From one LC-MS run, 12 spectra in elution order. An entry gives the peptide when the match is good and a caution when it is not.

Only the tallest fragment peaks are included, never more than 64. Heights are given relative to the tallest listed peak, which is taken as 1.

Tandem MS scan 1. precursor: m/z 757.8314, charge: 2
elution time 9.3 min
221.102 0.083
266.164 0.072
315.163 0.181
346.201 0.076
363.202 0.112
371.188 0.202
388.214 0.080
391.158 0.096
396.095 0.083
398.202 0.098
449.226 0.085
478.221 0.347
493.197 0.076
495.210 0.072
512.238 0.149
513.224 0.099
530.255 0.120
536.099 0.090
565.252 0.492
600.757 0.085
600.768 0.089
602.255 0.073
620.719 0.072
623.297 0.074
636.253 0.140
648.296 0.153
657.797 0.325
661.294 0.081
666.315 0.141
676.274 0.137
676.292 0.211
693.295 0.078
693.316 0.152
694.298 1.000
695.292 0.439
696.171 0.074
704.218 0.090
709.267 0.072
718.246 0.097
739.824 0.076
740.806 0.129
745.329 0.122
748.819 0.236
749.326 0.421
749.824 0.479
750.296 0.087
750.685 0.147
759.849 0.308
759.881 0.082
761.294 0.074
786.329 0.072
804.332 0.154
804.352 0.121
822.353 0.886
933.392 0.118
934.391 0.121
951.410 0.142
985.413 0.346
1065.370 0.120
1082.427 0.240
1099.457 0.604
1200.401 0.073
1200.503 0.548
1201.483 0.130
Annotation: 478.22 [y4], 565.25 [y5], 694.30 [y6], 822.35 [y7], 985.41 [y8], 1099.46 [y9], 1200.50 [y10], 600.76 [y10^2+], 315.16 [b3], 530.26 [b5], 693.32 [b6], 1082.43 [y9-NH3], 648.30 [y11-H2O^2+], 398.20 [b4-H2O], 512.24 [b5-H2O], 513.22 [b5-NH3], 676.29 [b6-NH3], 804.35 [b7-NH3], 933.39 [b8-NH3], 748.82 [precursor-H2O^2+], 749.33 [precursor-NH3^2+], 749.82 [precursor-NH3^2+ iso1], 934.39 [b8-NH3 iso1]
Shortlist:
1. SNLTNYQESN(deam)TSR [0.98]

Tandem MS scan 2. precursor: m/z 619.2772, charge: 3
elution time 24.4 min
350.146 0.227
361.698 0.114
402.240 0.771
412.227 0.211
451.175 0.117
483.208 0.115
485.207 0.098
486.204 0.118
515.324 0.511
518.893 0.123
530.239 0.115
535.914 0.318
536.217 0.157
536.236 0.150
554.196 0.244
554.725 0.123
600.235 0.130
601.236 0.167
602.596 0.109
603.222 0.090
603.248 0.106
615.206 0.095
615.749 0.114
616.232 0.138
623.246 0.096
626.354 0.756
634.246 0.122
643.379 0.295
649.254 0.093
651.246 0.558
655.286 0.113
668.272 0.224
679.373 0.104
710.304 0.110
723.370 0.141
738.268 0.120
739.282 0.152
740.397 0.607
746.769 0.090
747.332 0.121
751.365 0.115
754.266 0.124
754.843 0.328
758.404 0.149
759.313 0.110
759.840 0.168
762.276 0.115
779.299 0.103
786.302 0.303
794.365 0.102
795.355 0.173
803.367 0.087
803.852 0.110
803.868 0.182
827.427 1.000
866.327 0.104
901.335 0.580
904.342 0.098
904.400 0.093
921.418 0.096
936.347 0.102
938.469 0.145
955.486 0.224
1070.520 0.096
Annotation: 402.24 [y3], 515.32 [y4], 643.38 [y5], 740.40 [y6], 827.43 [y7], 955.49 [y8], 1070.52 [y9], 754.84 [y12^2+], 803.37 [y13^2+], 535.91 [y13^3+], 485.21 [b4], 600.24 [b5], 786.30 [b6], 901.34 [b7], 451.18 [b7^2+], 626.35 [y5-NH3], 723.37 [y6-NH3], 938.47 [y8-NH3], 794.37 [y13-H2O^2+], 536.22 [internal-PHDW], 554.20 [internal-HDWD], 651.25 [internal-PHDWD], 779.30 [internal-PHDWDQ]
Shortlist:
1. YSPHDWDQSN(-nh3)QLQVR [0.65]
2. YSPHDWDQSNQ(-nh3)LQVR [0.05]

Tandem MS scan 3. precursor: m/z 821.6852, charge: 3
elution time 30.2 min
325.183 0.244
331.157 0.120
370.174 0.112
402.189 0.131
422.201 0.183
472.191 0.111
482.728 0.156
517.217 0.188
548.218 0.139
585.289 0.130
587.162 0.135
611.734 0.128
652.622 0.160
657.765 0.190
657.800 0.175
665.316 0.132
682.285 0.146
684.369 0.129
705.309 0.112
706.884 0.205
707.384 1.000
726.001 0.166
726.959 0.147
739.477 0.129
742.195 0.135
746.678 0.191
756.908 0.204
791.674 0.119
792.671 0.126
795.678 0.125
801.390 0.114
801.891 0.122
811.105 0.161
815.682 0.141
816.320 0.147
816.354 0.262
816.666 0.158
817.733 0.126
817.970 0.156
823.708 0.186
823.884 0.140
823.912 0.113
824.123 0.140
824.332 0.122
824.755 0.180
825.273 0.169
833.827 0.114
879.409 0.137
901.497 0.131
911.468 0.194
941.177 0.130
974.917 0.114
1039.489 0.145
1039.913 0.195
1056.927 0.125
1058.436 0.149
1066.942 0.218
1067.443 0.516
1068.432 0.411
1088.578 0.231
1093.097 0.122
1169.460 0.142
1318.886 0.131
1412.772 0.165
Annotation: 422.20 [y4], 1039.49 [y9], 1066.94 [y18^2+], 792.67 [y20^3+], 331.16 [b3], 517.22 [b5], 833.83 [b14^2+], 665.32 [y6-NH3], 1058.44 [y18-NH3^2+], 815.68 [precursor-H2O^3+], 1067.44 [y18^2+ iso1]
Shortlist:
1. SDKGEEQC(cam)QD(-h2o)HQELDFISGMK [0.20]
2. SDKGEE(-h2o)QC(cam)QDHQELDFISGMK [0.15]

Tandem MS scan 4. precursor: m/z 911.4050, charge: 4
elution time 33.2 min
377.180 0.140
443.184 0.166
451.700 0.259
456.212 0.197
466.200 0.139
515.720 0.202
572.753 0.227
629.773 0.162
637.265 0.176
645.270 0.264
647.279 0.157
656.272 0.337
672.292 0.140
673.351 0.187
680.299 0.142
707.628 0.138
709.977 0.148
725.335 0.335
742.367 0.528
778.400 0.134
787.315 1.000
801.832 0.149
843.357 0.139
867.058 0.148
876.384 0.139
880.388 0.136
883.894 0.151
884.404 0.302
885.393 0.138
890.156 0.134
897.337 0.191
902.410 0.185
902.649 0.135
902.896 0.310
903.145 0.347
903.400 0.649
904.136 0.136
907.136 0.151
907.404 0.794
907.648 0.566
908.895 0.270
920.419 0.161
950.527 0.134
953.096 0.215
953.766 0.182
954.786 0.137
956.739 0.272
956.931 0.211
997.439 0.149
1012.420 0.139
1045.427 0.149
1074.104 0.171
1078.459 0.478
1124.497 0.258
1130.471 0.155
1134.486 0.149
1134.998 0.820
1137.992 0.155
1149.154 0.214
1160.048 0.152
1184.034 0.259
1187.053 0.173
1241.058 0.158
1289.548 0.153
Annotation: none
Shortlist: no reliable match

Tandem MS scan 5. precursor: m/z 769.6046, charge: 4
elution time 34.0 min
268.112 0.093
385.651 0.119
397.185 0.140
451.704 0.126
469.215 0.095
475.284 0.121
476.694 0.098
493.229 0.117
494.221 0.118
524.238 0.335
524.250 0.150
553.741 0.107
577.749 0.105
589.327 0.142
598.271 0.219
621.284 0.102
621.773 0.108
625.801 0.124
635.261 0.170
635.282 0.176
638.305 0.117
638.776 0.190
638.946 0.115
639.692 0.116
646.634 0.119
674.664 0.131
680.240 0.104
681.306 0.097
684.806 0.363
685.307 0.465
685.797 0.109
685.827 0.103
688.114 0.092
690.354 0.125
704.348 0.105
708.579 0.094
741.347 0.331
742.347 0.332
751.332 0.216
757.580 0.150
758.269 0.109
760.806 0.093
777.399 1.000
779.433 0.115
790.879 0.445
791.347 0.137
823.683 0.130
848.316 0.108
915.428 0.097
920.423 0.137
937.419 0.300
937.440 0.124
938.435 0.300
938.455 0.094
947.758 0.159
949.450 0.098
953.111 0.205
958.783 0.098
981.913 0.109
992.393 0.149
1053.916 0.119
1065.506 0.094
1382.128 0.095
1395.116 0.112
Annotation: 475.28 [y4], 589.33 [y5], 777.40 [y7], 937.44 [y8], 469.22 [y8^2+], 1065.51 [y9], 920.42 [y8-NH3], 524.25 [y9-H2O^2+], 638.78 [y11-NH3^2+], 524.24 [b5-H2O]
Shortlist:
1. AMPQNYQDSLGHEVIVNNQC(cam)STNSLQK [0.60]

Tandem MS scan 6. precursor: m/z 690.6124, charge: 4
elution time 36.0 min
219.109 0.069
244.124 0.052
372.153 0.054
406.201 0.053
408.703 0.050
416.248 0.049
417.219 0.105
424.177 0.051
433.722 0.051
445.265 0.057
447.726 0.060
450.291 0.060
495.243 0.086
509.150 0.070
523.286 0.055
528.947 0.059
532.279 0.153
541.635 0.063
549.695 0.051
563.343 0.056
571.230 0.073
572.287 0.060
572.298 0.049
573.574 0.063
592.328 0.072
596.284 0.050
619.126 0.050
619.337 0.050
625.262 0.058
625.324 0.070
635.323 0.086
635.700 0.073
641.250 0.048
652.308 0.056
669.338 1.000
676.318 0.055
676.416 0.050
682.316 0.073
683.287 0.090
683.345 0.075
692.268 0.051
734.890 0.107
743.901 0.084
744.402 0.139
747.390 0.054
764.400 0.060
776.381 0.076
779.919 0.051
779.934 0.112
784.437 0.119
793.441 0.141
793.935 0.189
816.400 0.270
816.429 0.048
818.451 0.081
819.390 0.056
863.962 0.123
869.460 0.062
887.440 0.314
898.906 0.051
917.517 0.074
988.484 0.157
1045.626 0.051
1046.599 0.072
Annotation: 572.30 [y4], 669.34 [y5], 816.43 [y6], 408.70 [y6^2+], 887.44 [y7], 988.48 [y8], 572.29 [y14^3+], 818.45 [b7], 917.52 [b8], 1045.63 [b9], 743.90 [b13^2+], 793.44 [b14^2+], 652.31 [y5-NH3], 734.89 [b13-H2O^2+], 784.44 [b14-H2O^2+], 417.22 [internal-PYR], 744.40 [b13^2+ iso1], 793.94 [b14^2+ iso1]
Shortlist:
1. RPTHVINVKPNETVWTAFPYRPH [0.90]

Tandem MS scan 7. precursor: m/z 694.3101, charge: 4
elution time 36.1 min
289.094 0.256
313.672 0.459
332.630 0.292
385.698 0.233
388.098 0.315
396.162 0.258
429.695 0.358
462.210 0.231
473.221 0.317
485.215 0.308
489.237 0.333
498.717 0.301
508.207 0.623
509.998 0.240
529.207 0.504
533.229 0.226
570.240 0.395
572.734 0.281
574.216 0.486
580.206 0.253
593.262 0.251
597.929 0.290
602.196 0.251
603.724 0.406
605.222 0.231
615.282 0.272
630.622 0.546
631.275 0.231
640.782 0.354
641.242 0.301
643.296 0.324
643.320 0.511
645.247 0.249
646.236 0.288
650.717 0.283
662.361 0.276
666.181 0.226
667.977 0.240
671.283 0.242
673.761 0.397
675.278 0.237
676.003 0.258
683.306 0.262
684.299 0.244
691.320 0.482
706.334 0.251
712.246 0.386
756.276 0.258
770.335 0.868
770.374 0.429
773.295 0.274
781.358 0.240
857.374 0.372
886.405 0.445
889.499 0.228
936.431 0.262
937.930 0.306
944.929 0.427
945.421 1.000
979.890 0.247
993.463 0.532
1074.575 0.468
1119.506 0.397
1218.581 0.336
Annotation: 313.67 [y5^2+], 385.70 [y7^2+], 1119.51 [y10], 1218.58 [y11], 691.32 [y12^2+], 597.93 [y16^3+], 944.93 [y17^2+], 667.98 [y18^3+], 485.22 [b6], 645.25 [b7], 773.30 [b8], 886.41 [b9], 945.42 [b18^2+], 756.28 [b8-NH3], 770.34 [b15-NH3^2+], 936.43 [b18-H2O^2+], 396.16 [internal-GSNH]
Shortlist:
1. AS(-h2o)GMGVC(cam)QLPGESHYVSFDGSNHSIR [0.35]

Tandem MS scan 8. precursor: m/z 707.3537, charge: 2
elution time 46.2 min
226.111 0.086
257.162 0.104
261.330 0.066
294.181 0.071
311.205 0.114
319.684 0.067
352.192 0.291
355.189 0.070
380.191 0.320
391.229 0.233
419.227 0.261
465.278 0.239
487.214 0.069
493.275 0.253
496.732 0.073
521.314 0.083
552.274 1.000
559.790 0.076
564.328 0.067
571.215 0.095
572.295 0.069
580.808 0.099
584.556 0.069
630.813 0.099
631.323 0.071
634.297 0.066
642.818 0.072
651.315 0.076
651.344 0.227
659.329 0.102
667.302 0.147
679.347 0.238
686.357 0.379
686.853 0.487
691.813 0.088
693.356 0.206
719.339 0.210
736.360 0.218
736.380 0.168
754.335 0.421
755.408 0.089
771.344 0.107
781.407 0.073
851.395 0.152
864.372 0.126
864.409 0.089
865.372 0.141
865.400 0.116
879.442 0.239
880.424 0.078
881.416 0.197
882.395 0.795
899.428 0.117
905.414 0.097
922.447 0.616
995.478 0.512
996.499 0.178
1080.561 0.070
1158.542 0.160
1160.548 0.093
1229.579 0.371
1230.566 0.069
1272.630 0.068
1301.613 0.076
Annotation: 294.18 [y2], 552.27 [y4], 667.30 [y5], 754.34 [y6], 882.40 [y7], 995.48 [y8], 1158.54 [y9], 1229.58 [y10], 419.23 [b4], 865.37 [y7-NH3], 391.23 [a4]
Shortlist:
1. IAAYIQSDQ(-nh3)FFK [0.70]

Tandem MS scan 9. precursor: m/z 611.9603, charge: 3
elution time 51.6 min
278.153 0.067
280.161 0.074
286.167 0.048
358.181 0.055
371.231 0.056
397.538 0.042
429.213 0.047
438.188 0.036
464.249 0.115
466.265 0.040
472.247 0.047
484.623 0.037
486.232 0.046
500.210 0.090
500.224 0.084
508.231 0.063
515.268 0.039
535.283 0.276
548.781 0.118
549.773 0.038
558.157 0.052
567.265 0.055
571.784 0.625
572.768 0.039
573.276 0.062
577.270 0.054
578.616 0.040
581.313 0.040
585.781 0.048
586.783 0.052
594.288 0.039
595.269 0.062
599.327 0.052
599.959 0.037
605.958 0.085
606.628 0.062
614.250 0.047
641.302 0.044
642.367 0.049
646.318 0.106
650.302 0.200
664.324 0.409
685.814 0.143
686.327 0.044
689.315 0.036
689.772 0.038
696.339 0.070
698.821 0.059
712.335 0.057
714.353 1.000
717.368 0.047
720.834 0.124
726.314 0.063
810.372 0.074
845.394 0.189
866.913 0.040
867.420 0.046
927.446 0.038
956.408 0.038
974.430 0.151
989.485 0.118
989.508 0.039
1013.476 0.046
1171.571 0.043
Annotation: 278.15 [y2], 464.25 [y4], 535.28 [y5], 664.32 [y6], 989.49 [y9], 810.37 [y14^2+], 866.91 [y15^2+], 371.23 [b3], 599.33 [b5], 714.35 [b6], 845.39 [b7], 974.43 [b8], 585.78 [b10^2+], 650.30 [b11^2+], 685.81 [b12^2+], 646.32 [y6-H2O], 486.23 [y9-H2O^2+], 581.31 [b5-H2O], 696.34 [b6-H2O], 956.41 [b8-H2O], 577.27 [b10-NH3^2+], 641.30 [b11-H2O^2+], 720.83 [b13-NH3^2+], 605.96 [precursor-H2O^3+], 500.22 [internal-RPMD], 867.42 [y15^2+ iso1]
Shortlist:
1. TIRPMDMET(-h2o)IEASVMK [0.85]

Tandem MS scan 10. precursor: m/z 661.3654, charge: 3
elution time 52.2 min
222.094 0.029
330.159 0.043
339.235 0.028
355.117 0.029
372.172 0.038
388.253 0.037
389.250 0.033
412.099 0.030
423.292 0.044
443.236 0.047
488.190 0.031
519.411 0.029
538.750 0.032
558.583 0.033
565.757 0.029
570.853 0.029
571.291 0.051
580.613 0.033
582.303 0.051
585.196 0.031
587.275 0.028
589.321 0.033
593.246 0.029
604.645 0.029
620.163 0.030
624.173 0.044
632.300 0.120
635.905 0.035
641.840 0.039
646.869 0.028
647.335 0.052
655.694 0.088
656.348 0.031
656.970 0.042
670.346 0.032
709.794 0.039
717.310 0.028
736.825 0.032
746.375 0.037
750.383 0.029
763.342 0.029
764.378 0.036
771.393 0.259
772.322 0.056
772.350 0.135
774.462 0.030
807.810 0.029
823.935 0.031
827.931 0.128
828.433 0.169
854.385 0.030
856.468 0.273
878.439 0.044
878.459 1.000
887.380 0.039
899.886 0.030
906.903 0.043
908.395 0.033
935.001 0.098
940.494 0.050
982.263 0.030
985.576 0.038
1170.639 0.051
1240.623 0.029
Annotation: 388.25 [y3], 856.47 [y7], 1170.64 [y9], 771.39 [y12^2+], 827.93 [y13^2+], 878.46 [y14^2+], 935.00 [y15^2+], 423.29 [b4-H2O], 655.69 [precursor-NH3^3+], 339.24 [internal-KPI], 372.17 [internal-IEE], 443.24 [internal-QWK], 571.29 [internal-QQWK], 582.30 [internal-PIEEL], 828.43 [y13^2+ iso1]
Shortlist:
1. LITIN(deam)QQWKPIEELQK [0.45]
2. LITINQQ(deam)WKPIEELQK [0.20]
3. LITINQ(deam)QWKPIEELQK [0.20]

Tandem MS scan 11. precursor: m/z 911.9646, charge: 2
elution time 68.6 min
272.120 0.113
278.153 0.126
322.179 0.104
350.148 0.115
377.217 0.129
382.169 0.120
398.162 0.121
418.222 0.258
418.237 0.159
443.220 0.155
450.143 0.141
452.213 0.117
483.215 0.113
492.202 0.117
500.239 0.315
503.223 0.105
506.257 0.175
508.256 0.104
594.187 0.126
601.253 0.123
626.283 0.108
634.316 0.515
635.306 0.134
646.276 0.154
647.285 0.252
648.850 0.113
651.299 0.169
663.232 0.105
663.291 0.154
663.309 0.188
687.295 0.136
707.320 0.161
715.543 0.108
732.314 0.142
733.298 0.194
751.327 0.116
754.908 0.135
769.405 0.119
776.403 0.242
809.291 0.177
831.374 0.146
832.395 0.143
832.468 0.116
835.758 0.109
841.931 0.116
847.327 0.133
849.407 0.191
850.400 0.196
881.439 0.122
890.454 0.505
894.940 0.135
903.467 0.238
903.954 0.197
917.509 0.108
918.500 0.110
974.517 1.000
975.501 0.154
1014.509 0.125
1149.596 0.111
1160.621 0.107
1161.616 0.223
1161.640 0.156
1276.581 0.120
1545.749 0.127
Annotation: 278.15 [y2], 377.22 [y3], 506.26 [y4], 634.32 [y5], 917.51 [y8], 974.52 [y9], 1160.62 [y11], 776.40 [y14^2+], 272.12 [b3], 443.22 [b4], 500.24 [b5], 663.31 [b6], 849.41 [b8], 1545.75 [b15], 483.22 [b5-NH3], 646.28 [b6-NH3], 732.31 [b7-H2O], 733.30 [b7-NH3], 831.37 [b8-H2O], 635.31 [a6], 903.47 [precursor-NH3^2+]
Shortlist:
1. AAEK(carb)GYSVGGLLQEVMK [0.90]

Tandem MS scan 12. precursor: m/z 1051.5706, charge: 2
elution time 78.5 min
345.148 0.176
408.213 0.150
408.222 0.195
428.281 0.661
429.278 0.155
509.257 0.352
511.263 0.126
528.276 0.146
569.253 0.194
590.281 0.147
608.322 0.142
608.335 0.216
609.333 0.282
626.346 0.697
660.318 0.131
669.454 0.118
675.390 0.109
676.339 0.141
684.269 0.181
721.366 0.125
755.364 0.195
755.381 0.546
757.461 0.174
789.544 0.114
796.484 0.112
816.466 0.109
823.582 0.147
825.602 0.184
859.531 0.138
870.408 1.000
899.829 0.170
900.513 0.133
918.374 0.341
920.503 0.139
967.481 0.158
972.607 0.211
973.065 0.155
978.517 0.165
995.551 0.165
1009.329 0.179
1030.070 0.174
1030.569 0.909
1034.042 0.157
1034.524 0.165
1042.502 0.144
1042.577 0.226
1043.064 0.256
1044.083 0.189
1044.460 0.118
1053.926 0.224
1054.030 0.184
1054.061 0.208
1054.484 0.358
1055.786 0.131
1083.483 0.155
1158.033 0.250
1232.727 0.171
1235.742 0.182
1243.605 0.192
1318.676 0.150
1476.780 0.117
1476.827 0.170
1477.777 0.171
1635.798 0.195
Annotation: none
Shortlist: no confident match

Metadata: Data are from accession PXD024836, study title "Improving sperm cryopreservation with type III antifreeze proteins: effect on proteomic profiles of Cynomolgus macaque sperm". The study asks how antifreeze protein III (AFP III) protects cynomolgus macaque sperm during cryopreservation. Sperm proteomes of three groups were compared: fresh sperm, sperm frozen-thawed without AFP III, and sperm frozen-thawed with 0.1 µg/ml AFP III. Sample details: organism: Macaca fascicularis; material: sperm. Enzyme: trypsin. Mass spectrometer used: timsTOF Pro.